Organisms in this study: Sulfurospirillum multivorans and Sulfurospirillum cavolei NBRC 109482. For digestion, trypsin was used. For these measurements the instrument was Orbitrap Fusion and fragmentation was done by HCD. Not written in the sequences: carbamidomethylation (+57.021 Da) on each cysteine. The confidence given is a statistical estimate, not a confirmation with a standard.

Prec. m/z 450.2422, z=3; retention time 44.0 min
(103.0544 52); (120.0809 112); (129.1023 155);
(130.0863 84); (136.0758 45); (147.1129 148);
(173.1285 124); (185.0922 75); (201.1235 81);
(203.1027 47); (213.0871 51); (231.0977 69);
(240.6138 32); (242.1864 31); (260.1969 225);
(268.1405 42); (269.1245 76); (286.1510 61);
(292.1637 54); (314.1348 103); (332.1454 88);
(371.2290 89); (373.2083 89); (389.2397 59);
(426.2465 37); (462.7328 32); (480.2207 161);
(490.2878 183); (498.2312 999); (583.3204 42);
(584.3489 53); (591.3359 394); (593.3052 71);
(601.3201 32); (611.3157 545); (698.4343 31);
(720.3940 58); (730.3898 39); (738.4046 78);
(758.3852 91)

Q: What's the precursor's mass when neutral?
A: Computed: 1347.705 Da. Method: (m/z − 1.00728) × 3.

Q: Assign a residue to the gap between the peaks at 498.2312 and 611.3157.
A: Gap: 113.0845 | Match: leucine or isoleucine (L/I) | Residue mass: 113.0841

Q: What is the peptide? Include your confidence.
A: ERPDLFTTELK (near certain)

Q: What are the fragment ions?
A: Imm-F at 120.0809, y1-H2O at 129.1023, y1-NH3 at 130.0863, y1 at 147.1129, int PD-CO at 185.0922, int TT at 203.1027, int PD at 213.0871, int TE at 231.0977, b4-H2O++ at 240.6138, y2-H2O at 242.1864, y2 at 260.1969, b2-H2O at 268.1405, b2-NH3 at 269.1245, b2 at 286.1510, int TTE-H2O at 314.1348, int TTE at 332.1454, y3-H2O at 371.2290, y3 at 389.2397, y7++ at 426.2465, b4-H2O at 480.2207, y4 at 490.2878, b4 at 498.2312, a5 at 583.3204, y5 at 591.3359, b5-H2O at 593.3052, b5 at 611.3157, y6-H2O at 720.3940, a6 at 730.3898, y6 at 738.4046, b6 at 758.3852

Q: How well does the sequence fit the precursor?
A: A theoretical m/z of 450.2418 puts the error at +1.0 ppm.

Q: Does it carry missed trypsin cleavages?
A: Missed cleavages: none.

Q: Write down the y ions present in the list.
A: y1, y2, y3, y4, y5, y6 and y7.